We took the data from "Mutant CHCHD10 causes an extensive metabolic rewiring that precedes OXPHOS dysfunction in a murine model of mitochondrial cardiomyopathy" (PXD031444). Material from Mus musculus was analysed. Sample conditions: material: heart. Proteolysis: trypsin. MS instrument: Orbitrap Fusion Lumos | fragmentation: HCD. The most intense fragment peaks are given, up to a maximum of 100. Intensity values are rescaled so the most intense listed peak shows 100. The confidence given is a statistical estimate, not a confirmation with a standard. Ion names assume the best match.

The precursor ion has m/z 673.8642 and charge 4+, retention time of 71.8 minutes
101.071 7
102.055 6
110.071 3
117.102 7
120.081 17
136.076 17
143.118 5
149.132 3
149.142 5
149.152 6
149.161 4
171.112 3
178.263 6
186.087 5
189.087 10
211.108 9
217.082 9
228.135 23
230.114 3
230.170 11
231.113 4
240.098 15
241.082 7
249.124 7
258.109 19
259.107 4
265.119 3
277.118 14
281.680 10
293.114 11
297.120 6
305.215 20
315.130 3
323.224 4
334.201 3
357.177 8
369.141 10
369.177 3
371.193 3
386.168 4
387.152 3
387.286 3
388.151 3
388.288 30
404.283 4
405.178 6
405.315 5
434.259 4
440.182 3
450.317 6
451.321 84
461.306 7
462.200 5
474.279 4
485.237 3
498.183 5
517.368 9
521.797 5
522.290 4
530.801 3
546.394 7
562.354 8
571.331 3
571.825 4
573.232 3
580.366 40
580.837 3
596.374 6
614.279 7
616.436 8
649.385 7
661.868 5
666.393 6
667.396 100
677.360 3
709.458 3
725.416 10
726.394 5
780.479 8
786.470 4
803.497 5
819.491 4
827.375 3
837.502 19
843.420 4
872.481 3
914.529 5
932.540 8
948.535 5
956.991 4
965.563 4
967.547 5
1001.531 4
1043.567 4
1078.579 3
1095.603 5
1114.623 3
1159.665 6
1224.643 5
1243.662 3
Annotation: 101.071 [imm. Q], 102.055 [imm. E], 120.081 [imm. F], 136.076 [imm. Y], 143.118 [int(GL-CO)], 171.112 [int(GL)], 186.087 [int(QG)], 189.087 [int(SE-CO)], 211.108 [b2-NH3], 217.082 [int(SE)], 228.135 [b2], 230.114 [int(QE-CO)], 240.098 [int(QE-H2O)], 249.124 [int(EF-CO)], 258.109 [int(QE)], 259.107 [int(EF-H2O)], 265.119 [int(YE-CO)], 277.118 [int(EF)], 281.680 [y2-H2O++], 293.114 [int(YE)], 297.120 [int(EQG-H2O)], 305.215 [intact tag], 315.130 [int(EQG)], 334.201 [y3++], 357.177 [b3], 369.141 [int(EQE-H2O)], 371.193 [int(QEL)], 386.168 [int(QEQ)], 387.152 [int(EQE)], 405.178 [int(FEQ)], 440.182 [int(YEF)], 451.321 [y1], 462.200 [int(FEQG)], 474.279 [y6-H2O++], 485.237 [b4], 546.394 [int(LK(+304.21))], 562.354 [y2-H2O], 571.331 [b7-H2O++], 571.825 [b7-NH3++], 580.366 [y2], 596.374 [int(K(+304.21)Y)], 614.279 [b5], 649.385 [y3-H2O], 661.868 [b8++], 667.396 [y3], 709.458 [int(LK(+304.21)Y)], 725.416 [int(K(+304.21)YE)], 726.394 [b9++], 780.479 [y4], 803.497 [int(QELK(+304.21))], 819.491 [y5-H2O], 837.502 [y5], 872.481 [int(K(+304.21)YEF)], 948.535 [y6-NH3], 956.991 [b13++], 965.563 [y6], 1095.603 [y13-H2O++], 1159.665 [b7], 1224.643 [y8-NH3]
First choice: VQEQELK(+304.21)YEFEQGLSEK(+304.21)
Confidence in the match: near certain
Next best: none
Modified residues: a TMTpro tag on K7 and a TMTpro tag on K17
Theoretical neutral mass: 2691.4253 Da
Explained intensity: 74%
Bond coverage: 13 of 16
Source protein: MICOS complex subunit Mic60 (Immt, Q8CAQ8)
Protein positions: 499-515
Species: Mus musculus
Order not fixed by the main ion series: V1-Q2, L6-K7, F10-E11